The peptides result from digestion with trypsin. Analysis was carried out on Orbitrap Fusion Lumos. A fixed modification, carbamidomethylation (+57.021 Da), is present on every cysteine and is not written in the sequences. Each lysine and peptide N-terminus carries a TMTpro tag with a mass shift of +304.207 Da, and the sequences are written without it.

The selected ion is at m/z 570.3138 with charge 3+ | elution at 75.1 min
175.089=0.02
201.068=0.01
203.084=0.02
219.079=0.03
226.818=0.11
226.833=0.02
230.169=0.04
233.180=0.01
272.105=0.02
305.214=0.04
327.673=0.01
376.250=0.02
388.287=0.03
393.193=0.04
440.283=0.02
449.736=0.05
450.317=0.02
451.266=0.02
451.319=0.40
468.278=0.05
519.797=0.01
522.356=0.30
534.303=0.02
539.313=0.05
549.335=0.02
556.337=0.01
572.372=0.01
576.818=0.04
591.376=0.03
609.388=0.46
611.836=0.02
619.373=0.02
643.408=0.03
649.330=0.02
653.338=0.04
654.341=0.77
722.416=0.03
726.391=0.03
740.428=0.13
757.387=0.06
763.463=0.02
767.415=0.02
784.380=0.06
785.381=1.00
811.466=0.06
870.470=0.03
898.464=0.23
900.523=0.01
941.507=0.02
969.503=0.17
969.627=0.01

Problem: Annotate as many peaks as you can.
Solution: 175.089: int(AM-CO) | 201.068: int(MS-H2O) | 203.084: int(AM) | 219.079: int(MS) | 305.214: tag ion | 440.283: a1 | 451.319: y1 | 468.278: b1 | 522.356: y2 | 539.313: b2 | 591.376: y3-H2O | 609.388: y3 | 654.341: b3 | 722.416: y4-H2O | 740.428: y4 | 757.387: a4 | 785.381: b4 | 811.466: y5 | 870.470: a5 | 898.464: b5 | 941.507: a6 | 969.503: b6

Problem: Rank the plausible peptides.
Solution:
  YADMLAMSAK: 99%

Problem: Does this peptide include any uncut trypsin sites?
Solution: No site was missed.

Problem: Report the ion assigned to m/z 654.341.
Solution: What appears at m/z 654.341 is b3, namely the first 3 residues (YAD), charge 1+.

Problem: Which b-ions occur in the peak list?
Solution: b1, b2, b3, b4, b5 and b6.